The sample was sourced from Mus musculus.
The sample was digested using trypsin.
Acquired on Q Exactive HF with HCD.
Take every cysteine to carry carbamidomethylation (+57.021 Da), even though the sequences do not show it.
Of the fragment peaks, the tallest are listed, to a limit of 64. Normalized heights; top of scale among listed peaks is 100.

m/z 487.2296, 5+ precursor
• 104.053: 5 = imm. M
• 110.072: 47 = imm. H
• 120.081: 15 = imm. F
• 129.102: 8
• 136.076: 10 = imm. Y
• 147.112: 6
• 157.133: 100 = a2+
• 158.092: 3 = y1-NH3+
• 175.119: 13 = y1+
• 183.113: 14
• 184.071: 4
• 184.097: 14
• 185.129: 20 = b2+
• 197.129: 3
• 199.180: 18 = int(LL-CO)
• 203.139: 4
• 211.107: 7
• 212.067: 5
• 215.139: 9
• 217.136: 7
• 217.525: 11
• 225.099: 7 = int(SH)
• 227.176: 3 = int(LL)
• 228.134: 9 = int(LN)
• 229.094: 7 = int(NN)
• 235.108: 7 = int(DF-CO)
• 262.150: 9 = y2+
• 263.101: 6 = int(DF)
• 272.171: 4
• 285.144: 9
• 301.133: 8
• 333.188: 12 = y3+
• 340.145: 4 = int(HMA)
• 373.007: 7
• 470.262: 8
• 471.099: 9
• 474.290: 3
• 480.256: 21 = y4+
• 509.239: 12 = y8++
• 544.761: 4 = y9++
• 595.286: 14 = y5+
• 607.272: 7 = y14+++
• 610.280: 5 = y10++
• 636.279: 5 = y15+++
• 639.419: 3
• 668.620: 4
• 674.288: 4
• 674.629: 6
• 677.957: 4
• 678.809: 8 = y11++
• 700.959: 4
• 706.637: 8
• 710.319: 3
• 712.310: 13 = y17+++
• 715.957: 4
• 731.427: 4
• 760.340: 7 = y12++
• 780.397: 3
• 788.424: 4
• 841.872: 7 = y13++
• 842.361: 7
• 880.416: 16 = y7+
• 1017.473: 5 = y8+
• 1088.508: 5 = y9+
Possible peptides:
* ALLNNSHYYHMAHGK[Succinyl]DFASR: confident
PTMs: succinylation on K15; Elemental formula: C107H154N32O32S; Monoisotopic mass: 2431.1128 Da; Matched intensity: 68%; Bonds covered: 16 of 19; Source protein: Dihydrolipoyl dehydrogenase, mitochondrial (Dld, O08749); Neutral mass: 2431.112 Da; Residues whose order the peaks leave open: A1-L2, G14-K15